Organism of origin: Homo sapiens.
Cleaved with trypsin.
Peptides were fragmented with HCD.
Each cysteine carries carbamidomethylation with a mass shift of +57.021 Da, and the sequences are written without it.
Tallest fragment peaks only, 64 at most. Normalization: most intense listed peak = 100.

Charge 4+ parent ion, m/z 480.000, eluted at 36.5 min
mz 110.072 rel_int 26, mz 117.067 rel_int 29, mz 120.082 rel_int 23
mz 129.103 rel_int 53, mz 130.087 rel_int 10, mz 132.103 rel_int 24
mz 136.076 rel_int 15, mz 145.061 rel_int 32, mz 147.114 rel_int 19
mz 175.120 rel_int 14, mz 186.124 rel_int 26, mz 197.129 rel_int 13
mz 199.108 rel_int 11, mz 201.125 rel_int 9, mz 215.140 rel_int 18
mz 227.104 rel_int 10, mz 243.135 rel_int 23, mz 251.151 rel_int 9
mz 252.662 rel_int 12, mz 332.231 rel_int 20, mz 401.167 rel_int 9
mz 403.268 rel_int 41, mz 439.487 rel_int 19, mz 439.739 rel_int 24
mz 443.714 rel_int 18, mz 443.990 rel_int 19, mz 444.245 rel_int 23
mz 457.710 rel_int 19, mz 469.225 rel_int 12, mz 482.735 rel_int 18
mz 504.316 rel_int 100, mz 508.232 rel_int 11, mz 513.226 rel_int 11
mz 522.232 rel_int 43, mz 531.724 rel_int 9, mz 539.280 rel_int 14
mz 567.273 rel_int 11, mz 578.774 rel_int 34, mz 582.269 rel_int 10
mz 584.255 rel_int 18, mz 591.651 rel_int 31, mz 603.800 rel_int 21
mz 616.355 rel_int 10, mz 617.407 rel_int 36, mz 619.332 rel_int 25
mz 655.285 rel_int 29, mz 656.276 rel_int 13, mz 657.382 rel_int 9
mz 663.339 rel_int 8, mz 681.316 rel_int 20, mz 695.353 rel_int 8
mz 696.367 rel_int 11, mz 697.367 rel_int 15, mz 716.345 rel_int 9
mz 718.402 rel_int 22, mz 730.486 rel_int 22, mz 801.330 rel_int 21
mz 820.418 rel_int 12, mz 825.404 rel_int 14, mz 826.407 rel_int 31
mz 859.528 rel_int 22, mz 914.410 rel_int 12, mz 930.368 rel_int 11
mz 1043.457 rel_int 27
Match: GSPEDKDSEIELLTAGKK
Assignment confidence: good, 90%
Taxon: Homo sapiens
Measured neutral mass: 1915.971 Da
Peak identities: {"a2": 117.067, "y1-H2O": 129.103, "y1-NH3": 130.087, "b2": 145.061, "y1": 147.114, "y5++": 252.662, "y3": 332.231, "y4": 403.268, "y16++++": 443.990, "y16++++ 13C": 444.245, "y5": 504.316, "y16+++": 591.651, "y6": 617.407, "y7": 730.486, "y8": 859.528}